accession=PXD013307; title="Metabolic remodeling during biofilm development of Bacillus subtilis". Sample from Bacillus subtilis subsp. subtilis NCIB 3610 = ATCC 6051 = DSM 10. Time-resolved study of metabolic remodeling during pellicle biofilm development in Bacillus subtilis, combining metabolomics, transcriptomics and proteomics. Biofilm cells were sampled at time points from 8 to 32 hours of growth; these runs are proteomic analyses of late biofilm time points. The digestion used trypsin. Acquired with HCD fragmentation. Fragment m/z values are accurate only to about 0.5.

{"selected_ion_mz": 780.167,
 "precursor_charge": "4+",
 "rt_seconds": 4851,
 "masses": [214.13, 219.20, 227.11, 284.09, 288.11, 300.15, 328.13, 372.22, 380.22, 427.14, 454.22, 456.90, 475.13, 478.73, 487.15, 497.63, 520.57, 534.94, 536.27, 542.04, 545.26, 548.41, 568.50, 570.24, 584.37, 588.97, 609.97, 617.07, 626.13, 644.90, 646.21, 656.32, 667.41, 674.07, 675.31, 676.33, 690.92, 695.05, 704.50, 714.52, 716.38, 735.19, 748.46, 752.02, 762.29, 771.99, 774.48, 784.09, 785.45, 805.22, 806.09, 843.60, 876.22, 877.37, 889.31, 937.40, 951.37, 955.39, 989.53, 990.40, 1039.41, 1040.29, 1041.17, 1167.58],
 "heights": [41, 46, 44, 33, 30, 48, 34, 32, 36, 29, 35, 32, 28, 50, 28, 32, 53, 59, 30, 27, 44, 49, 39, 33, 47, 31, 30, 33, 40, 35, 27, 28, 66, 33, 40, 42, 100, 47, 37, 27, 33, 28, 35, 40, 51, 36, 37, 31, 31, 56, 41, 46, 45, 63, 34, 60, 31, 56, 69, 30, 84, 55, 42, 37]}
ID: AIDREQEILVNVADIVSNVYAMESAVLR (fairly high, 90%)
Modified residues: none
Molecular formula: C135H225N37O45S
Theoretical neutral mass: 3116.6176 Da
Cleavages seen: 10 of 27
From protein: Probable acyl-CoA dehydrogenase (fadE, O32176)
Location: 482-509
Protein's organism: Bacillus subtilis
Residues whose order the peaks leave open: A1-D3, R4-I8, N11-V12, A13-D14, I15-V19, Y20-A21, M22-E23, S24-V26, L27-R28
Peaks accounted for: 288.11 y2+, 300.15 b3+, 534.94 b9++, 545.26 y5+, 584.37 b10++, 656.32 y6-H2O+, 690.92 b12++, 784.09 b14++, 805.22 y7+, 937.40 b8-H2O+, 955.39 b8+, 1039.41 y9+, 1040.29 y9+ isotope, 1167.58 b10+